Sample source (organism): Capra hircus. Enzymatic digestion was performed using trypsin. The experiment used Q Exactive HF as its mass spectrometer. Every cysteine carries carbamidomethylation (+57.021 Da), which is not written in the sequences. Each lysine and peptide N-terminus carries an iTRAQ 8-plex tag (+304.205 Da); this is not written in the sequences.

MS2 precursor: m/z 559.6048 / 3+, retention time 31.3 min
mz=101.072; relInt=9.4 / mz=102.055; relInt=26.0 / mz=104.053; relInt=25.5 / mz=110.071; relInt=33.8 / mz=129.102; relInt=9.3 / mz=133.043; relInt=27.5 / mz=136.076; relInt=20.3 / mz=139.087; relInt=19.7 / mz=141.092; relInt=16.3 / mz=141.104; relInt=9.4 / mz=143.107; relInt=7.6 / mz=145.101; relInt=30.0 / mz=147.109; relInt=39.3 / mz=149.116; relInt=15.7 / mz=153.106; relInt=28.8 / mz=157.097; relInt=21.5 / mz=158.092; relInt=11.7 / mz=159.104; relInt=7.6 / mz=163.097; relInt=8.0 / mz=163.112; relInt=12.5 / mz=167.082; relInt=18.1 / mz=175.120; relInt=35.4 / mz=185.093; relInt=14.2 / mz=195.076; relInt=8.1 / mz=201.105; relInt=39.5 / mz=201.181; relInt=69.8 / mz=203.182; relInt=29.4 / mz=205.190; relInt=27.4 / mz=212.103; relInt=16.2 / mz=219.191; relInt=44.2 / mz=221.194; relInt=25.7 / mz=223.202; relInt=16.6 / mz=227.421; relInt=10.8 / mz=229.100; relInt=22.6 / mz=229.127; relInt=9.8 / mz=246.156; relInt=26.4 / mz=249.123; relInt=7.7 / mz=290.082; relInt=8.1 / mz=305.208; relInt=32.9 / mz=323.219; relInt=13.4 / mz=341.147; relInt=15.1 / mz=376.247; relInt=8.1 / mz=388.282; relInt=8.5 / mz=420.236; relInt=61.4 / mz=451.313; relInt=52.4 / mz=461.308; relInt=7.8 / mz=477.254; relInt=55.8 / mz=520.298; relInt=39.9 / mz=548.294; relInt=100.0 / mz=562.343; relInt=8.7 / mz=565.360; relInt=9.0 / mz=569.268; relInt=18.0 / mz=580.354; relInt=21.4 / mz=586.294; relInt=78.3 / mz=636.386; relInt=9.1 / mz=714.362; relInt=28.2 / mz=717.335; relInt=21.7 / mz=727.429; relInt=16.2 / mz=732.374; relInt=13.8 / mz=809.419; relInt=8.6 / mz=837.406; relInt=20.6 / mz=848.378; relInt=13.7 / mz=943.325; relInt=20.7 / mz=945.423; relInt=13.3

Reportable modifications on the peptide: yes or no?
The answer is no.

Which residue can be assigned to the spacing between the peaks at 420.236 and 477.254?
Here the gap is 57.018, a match for glycine (G) with its residue mass of 57.021.

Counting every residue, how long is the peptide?
The peptide has 13 residues.

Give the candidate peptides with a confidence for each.
DGAPSPMMPNEAR, probability 0.99

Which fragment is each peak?
y1 at 175.120; y2 at 246.156; y5 at 586.294; y6 at 717.335; y7 at 848.378; y8 at 945.423; b1 at 420.236; b2 at 477.254; b3 at 548.294; b5 at 732.374; y1-17 at 158.092; y2-17 at 229.127; y5-17 at 569.268; b5-18 at 714.362; a3 at 520.298; int. PNE at 341.147; imm(E) at 102.055; imm(M) at 104.053

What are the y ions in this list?
y1, y2, y5, y6, y7 and y8.